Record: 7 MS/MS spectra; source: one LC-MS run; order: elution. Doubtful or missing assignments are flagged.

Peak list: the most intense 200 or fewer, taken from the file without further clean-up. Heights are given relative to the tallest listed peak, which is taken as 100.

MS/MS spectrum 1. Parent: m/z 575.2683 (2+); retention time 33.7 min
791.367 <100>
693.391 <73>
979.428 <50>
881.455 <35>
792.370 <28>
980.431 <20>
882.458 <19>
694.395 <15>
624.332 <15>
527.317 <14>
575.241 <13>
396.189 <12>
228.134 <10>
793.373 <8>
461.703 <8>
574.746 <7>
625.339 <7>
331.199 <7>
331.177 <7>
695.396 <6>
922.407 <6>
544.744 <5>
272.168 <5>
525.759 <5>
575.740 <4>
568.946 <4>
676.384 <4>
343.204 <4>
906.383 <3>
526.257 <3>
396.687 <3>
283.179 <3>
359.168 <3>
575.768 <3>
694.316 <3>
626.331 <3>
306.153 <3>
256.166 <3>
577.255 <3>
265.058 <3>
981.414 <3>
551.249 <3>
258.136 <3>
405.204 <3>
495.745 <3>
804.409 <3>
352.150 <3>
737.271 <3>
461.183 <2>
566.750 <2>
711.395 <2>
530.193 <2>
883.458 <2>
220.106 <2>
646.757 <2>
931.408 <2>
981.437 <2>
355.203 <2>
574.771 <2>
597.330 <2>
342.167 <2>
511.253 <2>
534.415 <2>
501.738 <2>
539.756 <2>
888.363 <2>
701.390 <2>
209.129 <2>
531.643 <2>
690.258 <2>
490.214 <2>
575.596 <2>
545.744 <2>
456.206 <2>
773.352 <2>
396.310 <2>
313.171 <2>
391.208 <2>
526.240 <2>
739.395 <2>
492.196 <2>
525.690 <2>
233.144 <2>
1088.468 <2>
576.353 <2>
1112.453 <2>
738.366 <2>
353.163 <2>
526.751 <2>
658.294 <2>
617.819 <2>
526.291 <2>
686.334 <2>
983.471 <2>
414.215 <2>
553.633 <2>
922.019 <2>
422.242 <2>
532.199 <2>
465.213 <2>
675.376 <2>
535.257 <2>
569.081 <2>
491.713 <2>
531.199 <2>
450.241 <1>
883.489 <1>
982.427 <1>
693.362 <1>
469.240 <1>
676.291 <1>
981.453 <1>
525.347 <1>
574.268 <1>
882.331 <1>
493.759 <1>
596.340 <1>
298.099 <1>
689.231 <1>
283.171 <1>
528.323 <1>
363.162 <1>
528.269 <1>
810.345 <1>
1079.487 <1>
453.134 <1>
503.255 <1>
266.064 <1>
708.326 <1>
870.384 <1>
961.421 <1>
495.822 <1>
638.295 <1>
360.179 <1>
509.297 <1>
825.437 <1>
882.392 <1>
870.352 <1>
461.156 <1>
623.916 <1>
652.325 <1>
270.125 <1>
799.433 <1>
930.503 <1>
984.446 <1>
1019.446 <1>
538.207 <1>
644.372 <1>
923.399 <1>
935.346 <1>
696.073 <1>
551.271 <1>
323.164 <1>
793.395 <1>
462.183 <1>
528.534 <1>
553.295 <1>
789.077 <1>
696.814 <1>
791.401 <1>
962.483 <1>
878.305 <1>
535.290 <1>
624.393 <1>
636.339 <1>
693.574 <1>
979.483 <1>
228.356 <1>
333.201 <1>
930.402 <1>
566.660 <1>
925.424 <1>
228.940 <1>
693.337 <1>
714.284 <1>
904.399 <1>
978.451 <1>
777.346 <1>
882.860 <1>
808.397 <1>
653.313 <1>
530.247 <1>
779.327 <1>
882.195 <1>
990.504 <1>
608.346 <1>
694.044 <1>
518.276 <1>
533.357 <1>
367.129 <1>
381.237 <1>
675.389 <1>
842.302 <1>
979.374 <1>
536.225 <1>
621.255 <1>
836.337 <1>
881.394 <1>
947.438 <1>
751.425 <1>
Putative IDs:
1) AVGMPS(ph)PVSPK: 99%
PTMs: phosphorylation on S6 | Formula: C47H81N12O17PS | Precursor error: -7.0 ppm | Species: Homo sapiens
Peak labels: {"228.134": "b3", "265.058": "internal-PS(ph)", "331.177": "a4", "331.199": "y3", "359.168": "b4", "396.189": "y7++", "396.687": "y7++ iso1", "461.703": "y8++", "490.214": "y9++", "509.297": "y5-H2O", "526.291": "precursor-H3PO4++", "527.317": "y5", "528.323": "y5 iso1", "539.756": "y10++", "566.750": "precursor-NH3++", "596.340": "y6-H3PO4", "693.391": "y7-H3PO4", "694.316": "y6", "773.352": "y7-H2O", "791.367": "y7", "792.370": "y7 iso1", "793.373": "y7 iso2", "808.397": "b9-H3PO4", "881.455": "y9-H3PO4", "888.363": "b9-H2O", "904.399": "y8-H2O", "906.383": "b9", "922.407": "y8", "961.421": "y9-H2O", "979.428": "y9", "980.431": "y9 iso1", "981.437": "y9 iso2"}

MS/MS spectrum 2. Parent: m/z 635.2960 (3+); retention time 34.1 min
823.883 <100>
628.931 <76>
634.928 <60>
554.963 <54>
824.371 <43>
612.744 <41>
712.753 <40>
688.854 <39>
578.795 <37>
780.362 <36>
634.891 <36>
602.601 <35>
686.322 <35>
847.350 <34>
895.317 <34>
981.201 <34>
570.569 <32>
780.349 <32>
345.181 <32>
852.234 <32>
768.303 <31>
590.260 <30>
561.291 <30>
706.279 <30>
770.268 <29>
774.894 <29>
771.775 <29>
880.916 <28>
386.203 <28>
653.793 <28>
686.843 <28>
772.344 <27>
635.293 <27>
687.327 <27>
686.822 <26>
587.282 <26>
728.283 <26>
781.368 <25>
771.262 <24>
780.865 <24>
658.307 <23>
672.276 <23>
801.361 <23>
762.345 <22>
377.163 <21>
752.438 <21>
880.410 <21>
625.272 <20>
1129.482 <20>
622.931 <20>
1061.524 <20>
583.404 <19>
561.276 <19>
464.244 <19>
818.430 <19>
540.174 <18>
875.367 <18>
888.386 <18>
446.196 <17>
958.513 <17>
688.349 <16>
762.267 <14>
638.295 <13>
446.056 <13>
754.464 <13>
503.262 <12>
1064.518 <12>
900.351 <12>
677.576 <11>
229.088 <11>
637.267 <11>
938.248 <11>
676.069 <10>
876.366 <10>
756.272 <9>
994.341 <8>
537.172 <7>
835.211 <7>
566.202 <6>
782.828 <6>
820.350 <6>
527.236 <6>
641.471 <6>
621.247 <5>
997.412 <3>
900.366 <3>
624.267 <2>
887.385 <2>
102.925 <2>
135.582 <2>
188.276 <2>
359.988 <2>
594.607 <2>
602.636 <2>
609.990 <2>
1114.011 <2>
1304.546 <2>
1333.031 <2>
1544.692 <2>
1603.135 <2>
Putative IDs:
1) GSISSTSEVHS(ph)PPNVGLR: 85%
PTMs: phosphorylation on S11 | Formula: C76H127N24O31P | Precursor error: -9.2 ppm | Species: Homo sapiens
Peak labels: {"345.181": "b4", "587.282": "y16+++", "602.636": "precursor-H3PO4+++", "686.322": "y12++", "686.822": "y12++ iso1", "687.327": "y12++ iso2", "752.438": "y7", "774.894": "y15-H3PO4++", "780.349": "b15++", "780.362": "y14++", "780.865": "y14++ iso1", "781.368": "y14++ iso2", "823.883": "y15++", "880.410": "y16++", "880.916": "y16++ iso1", "958.513": "y9-H3PO4"}

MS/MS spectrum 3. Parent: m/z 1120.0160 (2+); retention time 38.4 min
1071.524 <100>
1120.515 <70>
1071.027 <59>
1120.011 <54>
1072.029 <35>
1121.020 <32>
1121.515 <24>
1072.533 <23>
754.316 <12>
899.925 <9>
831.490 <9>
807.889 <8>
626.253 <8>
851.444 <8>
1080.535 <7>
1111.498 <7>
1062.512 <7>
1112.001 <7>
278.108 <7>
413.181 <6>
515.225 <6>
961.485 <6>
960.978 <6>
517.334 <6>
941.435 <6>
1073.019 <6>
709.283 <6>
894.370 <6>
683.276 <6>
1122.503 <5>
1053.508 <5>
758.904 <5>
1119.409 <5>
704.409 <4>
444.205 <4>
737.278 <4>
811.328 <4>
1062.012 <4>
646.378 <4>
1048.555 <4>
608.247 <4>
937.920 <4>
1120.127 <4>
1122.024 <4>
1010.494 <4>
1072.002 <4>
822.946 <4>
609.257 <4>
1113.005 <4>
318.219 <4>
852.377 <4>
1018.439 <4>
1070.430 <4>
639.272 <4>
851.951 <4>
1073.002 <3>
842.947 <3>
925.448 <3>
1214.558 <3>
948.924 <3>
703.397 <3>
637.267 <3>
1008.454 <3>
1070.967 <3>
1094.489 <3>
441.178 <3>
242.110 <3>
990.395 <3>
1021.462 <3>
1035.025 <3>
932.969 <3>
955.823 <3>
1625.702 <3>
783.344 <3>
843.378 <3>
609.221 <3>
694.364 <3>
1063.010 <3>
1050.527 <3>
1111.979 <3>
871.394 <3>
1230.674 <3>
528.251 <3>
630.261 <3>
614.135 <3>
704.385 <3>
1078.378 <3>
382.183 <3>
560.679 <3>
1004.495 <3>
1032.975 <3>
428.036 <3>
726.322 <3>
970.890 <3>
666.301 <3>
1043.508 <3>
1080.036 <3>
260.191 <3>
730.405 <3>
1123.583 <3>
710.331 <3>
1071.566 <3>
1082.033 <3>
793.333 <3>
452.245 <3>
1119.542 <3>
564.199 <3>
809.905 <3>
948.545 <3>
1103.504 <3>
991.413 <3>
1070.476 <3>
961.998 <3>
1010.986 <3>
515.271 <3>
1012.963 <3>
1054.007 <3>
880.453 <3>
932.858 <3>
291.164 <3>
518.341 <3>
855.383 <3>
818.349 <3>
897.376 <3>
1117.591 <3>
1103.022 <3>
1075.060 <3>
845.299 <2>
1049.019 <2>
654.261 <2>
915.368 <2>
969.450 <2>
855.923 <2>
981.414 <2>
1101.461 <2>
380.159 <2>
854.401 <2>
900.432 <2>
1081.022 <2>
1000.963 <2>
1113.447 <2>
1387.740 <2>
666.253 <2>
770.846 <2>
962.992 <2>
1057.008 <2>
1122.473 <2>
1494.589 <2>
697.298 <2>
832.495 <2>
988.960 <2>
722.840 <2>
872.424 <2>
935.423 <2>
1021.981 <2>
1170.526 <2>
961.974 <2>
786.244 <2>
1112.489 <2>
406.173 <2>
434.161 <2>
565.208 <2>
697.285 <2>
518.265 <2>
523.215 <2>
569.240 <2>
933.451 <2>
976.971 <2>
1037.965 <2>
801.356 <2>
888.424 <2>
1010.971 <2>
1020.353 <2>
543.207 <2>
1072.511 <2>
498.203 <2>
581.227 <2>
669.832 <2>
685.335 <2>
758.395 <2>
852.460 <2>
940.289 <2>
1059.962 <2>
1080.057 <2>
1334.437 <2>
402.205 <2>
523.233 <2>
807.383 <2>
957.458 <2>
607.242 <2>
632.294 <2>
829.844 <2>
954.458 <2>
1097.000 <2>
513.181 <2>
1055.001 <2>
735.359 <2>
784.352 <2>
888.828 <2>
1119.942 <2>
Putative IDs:
1) GYGYGQGAGTLS(ph)TDKGESLGIK: 70%
2) GYGYGQGAGTLST(ph)DKGESLGIK: 25%
The fragments leave the site open.
Species: Homo sapiens
Peak labels under the best match: {"260.191": "y2", "278.108": "b3", "406.173": "internal-GYGQ", "413.181": "a4", "441.178": "b4", "498.203": "b5", "517.334": "y5", "518.341": "y5 iso1", "608.247": "b6-H2O", "609.221": "b6-NH3", "626.253": "b6", "646.378": "y6", "666.253": "b7-NH3", "683.276": "b7", "694.364": "y14-H3PO4++", "703.397": "y7", "726.322": "a8", "737.278": "b8-NH3", "754.316": "b8", "758.395": "y16-H3PO4++", "783.344": "a9", "784.352": "a9 iso1", "793.333": "b9-H2O", "807.383": "y16++", "811.328": "b9", "831.490": "y8", "832.495": "y8 iso1", "894.370": "b10-H2O", "899.925": "y18++", "900.432": "y18++ iso1", "941.435": "b20-H3PO4++", "960.978": "y20-H3PO4++", "961.485": "y20-H3PO4++ iso1", "981.414": "b20-H2O++", "1000.963": "y20-H2O++", "1008.454": "b11-NH3", "1037.965": "b21-H2O++", "1071.027": "precursor-H3PO4++", "1071.524": "precursor-H3PO4++ iso1", "1072.029": "precursor-H3PO4++ iso2", "1072.533": "precursor-H3PO4++ iso3", "1094.489": "b12-H3PO4", "1111.498": "precursor-NH3++", "1112.001": "precursor-NH3++ iso1", "1120.011": "precursor++", "1120.515": "precursor++ iso1", "1121.020": "precursor++ iso2", "1121.515": "precursor++ iso3", "1214.558": "y11", "1387.740": "y14-H3PO4"}

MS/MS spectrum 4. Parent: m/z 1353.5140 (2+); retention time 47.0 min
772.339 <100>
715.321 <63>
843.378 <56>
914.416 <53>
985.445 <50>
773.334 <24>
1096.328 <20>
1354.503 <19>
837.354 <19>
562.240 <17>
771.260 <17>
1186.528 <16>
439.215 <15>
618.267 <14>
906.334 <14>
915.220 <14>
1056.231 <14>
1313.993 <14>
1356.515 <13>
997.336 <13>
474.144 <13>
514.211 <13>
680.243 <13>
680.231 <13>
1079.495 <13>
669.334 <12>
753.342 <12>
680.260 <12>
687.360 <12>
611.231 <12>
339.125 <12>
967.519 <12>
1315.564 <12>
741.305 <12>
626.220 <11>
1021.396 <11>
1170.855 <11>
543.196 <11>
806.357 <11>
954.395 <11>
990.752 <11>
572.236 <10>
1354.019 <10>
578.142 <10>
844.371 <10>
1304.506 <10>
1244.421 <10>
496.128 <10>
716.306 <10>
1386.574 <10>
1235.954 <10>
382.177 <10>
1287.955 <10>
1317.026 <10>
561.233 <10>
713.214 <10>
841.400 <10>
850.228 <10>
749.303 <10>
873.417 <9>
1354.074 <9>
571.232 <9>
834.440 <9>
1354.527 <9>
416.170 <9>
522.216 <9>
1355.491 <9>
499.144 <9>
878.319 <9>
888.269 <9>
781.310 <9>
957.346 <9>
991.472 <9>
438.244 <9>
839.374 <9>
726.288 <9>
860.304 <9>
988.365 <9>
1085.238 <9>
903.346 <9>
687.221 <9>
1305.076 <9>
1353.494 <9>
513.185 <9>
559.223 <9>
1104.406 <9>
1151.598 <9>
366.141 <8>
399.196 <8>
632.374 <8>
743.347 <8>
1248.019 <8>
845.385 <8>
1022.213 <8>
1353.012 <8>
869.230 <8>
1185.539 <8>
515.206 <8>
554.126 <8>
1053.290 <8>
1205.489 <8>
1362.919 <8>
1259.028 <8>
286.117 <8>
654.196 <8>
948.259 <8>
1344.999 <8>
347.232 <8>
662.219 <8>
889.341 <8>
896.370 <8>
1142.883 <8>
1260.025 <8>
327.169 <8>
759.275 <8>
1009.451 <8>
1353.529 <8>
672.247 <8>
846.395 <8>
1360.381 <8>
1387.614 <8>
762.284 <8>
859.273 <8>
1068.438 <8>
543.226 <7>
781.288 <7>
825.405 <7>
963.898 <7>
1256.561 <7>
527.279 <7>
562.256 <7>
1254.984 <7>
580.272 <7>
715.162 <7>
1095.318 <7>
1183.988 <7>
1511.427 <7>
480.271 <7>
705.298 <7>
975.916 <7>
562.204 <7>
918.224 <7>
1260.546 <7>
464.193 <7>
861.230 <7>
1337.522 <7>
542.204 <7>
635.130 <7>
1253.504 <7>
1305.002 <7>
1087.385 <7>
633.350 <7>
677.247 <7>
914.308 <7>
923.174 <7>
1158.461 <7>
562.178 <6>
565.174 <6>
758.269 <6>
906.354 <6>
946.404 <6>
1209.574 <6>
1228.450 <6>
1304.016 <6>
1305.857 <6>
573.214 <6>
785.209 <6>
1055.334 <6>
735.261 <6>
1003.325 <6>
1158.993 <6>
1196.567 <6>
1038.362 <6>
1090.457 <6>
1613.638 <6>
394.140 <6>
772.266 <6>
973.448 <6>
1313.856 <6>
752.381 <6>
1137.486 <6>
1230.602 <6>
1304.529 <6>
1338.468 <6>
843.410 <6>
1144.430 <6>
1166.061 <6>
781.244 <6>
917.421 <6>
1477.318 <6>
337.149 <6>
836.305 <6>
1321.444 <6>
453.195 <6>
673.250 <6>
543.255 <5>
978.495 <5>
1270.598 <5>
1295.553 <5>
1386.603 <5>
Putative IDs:
1) FSFC(cam)C(cam)S(ph)PEPEAEAEAAAGPGPC(cam)ER: 85%
PTMs: carbamidomethylation on C4, carbamidomethylation on C5, phosphorylation on S6 and carbamidomethylation on C22 | Formula: C109H161N30O43PS3 | Precursor error: -3.7 ppm | Species: Homo sapiens
Peak labels: {"382.177": "b3", "453.195": "internal-PEPE", "464.193": "y3", "514.211": "a4", "542.204": "b4", "618.267": "y5", "715.321": "y6", "771.260": "b6-H3PO4", "772.266": "b6-H3PO4 iso1", "772.339": "y7", "806.357": "y16++", "843.378": "y8", "869.230": "b6", "914.416": "y9", "985.445": "y10", "1185.539": "y12", "1344.999": "precursor-NH3++"}

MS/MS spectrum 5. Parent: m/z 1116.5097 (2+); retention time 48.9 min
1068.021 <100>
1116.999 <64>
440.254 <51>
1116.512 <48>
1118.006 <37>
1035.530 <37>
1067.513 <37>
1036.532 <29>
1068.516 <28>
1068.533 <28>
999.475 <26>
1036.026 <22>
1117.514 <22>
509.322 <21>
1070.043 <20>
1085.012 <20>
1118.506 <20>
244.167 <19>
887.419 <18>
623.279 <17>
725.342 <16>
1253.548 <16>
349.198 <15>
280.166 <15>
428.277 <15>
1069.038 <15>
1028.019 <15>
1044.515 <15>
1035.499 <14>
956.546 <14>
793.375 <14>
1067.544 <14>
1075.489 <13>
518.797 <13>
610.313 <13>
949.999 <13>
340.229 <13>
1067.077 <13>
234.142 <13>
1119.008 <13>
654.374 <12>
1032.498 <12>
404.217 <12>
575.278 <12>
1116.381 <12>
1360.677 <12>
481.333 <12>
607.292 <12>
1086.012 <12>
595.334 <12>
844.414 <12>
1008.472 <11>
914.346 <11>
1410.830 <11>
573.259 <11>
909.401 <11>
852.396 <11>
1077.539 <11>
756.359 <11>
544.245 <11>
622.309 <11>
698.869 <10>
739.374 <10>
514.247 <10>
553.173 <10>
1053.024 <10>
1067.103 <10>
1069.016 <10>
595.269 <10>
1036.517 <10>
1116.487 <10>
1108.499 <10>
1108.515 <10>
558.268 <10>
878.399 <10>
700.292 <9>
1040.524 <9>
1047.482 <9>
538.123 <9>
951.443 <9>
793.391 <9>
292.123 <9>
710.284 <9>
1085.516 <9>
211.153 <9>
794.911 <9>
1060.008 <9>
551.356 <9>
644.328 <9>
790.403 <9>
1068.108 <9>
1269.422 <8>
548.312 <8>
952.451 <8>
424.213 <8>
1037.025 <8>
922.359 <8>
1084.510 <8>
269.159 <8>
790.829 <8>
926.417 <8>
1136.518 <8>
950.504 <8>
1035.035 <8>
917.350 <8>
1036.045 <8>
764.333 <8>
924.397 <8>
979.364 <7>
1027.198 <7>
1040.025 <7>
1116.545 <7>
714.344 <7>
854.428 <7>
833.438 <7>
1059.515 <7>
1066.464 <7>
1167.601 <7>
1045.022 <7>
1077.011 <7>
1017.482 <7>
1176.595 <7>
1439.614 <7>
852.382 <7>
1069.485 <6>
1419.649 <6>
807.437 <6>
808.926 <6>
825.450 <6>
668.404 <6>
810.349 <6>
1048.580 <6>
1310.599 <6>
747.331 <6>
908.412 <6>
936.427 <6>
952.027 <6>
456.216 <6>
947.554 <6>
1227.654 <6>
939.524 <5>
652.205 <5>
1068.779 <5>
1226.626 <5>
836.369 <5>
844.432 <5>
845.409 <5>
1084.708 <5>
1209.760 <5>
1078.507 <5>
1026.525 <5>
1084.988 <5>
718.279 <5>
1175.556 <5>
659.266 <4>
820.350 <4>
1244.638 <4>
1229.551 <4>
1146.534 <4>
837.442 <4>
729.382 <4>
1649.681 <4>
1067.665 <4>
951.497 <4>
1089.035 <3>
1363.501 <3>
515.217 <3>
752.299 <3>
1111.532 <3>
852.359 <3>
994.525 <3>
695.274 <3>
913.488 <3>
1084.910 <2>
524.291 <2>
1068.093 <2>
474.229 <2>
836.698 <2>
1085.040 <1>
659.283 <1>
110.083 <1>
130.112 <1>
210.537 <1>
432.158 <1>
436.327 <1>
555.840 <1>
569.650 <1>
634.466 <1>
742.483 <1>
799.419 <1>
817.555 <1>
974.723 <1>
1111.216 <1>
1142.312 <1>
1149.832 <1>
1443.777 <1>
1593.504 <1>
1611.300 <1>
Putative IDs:
1) VRAS(ph)LSDLSSLDDVEGM(ox)SVR: 40%
2) VRASLS(ph)DLSSLDDVEGM(ox)SVR: 10%
3) VRASLSDLSS(ph)LDDVEGM(ox)SVR: 5%
4) VRASLSDLS(ph)SLDDVEGM(ox)SVR: 5%
The fragments leave the site open.
Peak labels under the best match: {"509.322": "b5-H3PO4", "607.292": "b5", "793.391": "y7", "844.414": "y8-CH4SO", "887.419": "b17-H3PO4++", "908.412": "y8", "1067.513": "precursor-H3PO4++", "1078.507": "b10-H2O", "1084.510": "precursor-CH4SO++", "1116.512": "precursor++", "1136.518": "y10", "1226.626": "b12-H3PO4", "1310.599": "y12", "1439.614": "b13"}

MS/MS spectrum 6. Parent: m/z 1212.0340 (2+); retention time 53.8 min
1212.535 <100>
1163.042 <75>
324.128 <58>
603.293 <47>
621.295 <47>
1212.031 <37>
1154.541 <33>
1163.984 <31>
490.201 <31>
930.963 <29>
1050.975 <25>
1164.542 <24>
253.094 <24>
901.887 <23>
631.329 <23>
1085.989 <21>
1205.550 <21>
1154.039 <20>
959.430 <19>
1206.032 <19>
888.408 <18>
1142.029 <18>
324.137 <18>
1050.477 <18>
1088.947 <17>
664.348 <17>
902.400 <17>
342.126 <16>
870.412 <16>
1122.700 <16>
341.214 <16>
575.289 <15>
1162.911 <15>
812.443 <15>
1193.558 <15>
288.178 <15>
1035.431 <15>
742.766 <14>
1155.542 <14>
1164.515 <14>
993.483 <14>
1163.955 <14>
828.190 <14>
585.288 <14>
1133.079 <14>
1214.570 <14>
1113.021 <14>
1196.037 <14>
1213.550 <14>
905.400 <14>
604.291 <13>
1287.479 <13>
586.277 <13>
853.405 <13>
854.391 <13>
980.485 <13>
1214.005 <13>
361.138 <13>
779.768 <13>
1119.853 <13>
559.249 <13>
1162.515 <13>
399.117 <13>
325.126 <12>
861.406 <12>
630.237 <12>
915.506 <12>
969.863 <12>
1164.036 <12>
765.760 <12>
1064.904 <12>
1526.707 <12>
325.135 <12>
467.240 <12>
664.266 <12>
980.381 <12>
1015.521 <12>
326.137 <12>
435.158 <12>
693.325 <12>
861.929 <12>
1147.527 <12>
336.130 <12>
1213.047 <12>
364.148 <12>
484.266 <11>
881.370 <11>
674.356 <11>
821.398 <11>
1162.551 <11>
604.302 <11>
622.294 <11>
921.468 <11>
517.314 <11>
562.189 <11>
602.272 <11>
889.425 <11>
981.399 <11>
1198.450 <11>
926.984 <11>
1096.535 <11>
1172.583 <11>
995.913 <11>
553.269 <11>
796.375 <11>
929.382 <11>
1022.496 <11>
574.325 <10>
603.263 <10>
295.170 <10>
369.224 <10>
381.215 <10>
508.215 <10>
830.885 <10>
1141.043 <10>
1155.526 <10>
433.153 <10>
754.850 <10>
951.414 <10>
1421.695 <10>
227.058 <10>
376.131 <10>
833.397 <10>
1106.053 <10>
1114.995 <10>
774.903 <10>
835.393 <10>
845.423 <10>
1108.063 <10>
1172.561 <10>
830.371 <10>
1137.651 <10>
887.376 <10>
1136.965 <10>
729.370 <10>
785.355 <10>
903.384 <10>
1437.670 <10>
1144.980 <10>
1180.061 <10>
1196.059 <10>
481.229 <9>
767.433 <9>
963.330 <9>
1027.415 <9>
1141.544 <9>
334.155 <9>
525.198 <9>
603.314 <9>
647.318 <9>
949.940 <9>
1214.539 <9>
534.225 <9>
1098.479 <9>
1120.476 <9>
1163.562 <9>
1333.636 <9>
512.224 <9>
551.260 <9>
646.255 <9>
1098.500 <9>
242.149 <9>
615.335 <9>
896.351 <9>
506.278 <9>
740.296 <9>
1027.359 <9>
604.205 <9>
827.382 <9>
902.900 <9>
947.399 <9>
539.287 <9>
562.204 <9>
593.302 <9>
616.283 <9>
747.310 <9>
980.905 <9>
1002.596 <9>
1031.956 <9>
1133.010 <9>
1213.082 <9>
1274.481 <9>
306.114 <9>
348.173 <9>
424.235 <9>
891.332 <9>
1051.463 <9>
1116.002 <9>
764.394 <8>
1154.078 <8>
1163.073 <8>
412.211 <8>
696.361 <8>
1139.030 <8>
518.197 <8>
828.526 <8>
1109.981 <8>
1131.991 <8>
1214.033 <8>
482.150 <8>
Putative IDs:
1) DHAPSIPTS(ph)PFGDSLESSTELR: 65%
2) DHAPSIPT(ph)SPFGDSLESSTELR: 20%
The fragments leave the site open.
Species: Homo sapiens
Peak labels under the best match: {"253.094": "b2", "306.114": "b3-H2O", "324.128": "b3", "325.135": "b3 iso1", "490.201": "b5-H2O", "508.215": "b5", "593.302": "a6", "603.293": "b6-H2O", "604.291": "b6-H2O iso1", "621.295": "b6", "622.294": "b6 iso1", "674.356": "y6-H2O", "821.398": "y7", "888.408": "b9-H3PO4", "901.887": "y16++", "1050.477": "y19++", "1050.975": "y19++ iso1", "1085.989": "y20++", "1154.541": "y21++", "1163.042": "precursor-H3PO4++", "1193.558": "y11", "1212.031": "precursor++", "1212.535": "precursor++ iso1", "1437.670": "y13"}

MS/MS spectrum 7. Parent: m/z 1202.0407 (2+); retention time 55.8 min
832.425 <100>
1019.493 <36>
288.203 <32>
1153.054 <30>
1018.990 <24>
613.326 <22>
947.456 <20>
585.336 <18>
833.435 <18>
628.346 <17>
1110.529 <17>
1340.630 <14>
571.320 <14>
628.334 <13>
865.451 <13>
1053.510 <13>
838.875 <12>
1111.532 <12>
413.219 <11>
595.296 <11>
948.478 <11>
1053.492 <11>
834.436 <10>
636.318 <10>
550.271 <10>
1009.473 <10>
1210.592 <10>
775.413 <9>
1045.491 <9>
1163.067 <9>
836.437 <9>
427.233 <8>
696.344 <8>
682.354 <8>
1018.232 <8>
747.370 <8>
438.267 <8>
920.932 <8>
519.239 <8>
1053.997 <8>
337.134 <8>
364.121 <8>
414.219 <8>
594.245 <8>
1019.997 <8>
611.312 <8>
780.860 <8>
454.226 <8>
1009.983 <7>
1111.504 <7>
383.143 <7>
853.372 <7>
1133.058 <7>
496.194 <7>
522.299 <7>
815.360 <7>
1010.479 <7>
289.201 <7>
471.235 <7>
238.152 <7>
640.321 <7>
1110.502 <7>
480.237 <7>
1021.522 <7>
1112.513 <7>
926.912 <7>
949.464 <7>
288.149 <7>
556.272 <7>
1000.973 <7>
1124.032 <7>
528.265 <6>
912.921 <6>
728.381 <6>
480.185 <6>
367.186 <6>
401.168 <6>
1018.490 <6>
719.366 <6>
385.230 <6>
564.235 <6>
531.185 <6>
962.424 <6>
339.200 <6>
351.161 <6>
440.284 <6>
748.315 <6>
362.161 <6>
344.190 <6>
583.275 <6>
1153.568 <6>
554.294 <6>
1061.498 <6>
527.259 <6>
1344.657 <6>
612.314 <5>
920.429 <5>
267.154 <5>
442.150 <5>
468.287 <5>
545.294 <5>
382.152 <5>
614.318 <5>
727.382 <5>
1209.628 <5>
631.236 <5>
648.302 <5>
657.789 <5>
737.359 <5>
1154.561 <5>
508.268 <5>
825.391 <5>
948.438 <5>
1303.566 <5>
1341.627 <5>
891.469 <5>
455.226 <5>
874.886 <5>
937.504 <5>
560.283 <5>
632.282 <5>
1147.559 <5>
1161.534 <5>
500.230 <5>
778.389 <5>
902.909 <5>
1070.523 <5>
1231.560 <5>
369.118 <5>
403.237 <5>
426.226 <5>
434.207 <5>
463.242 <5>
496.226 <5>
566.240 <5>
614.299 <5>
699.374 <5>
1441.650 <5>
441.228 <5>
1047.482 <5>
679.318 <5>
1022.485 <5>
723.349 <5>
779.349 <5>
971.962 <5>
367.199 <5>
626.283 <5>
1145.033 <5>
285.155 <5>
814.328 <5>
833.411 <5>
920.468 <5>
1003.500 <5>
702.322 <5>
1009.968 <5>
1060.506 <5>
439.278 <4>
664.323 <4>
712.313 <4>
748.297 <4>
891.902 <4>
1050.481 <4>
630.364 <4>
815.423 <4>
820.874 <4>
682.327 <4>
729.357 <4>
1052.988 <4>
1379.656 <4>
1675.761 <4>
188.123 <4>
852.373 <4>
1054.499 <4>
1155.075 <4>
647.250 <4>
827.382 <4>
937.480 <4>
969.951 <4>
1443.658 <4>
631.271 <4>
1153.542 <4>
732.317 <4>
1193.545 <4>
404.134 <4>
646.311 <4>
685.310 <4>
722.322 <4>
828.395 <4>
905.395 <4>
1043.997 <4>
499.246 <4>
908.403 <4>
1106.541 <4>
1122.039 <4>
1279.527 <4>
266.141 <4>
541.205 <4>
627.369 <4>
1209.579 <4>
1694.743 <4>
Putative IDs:
1) S(ph)LSPVFNHTMVYDGFGPADLR: 55%
2) SLS(ph)PVFNHTMVYDGFGPADLR: 45%
The fragments leave the site open.
Species: Homo sapiens
Peak labels under the best match: {"288.203": "y2", "367.199": "b4-H3PO4", "403.237": "y3", "554.294": "y5-NH3", "564.235": "b5", "571.320": "y5", "595.296": "internal-PVFNH", "611.312": "y6-NH3", "612.314": "y6-NH3 iso1", "613.326": "b6-H3PO4", "628.346": "y6", "696.344": "internal-PVFNHT", "727.382": "b7-H3PO4", "737.359": "b13-H3PO4++", "775.413": "y7", "780.860": "y14-H2O++", "832.425": "y8", "833.435": "y8 iso1", "834.436": "y8 iso2", "920.429": "y16++", "920.932": "y16++ iso1", "947.456": "y9", "962.424": "b8", "969.951": "y17++", "1009.473": "b19-H3PO4++", "1009.968": "b19-H3PO4++ iso1", "1009.983": "b19-H3PO4++ iso1", "1010.479": "b19-H3PO4++ iso2", "1018.490": "y18++", "1052.988": "y19-H2O++", "1053.492": "y19-NH3++", "1053.997": "y19-NH3++ iso1", "1054.499": "y19-NH3++ iso2", "1110.529": "y10", "1111.532": "y10 iso1", "1153.054": "precursor-H3PO4++", "1193.545": "precursor-NH3++", "1209.579": "y11", "1340.630": "y12", "1341.627": "y12 iso1", "1675.761": "y15-NH3"}

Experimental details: This one is from Homo sapiens. Protein digestion was performed with trypsin. Acquired on autoflex.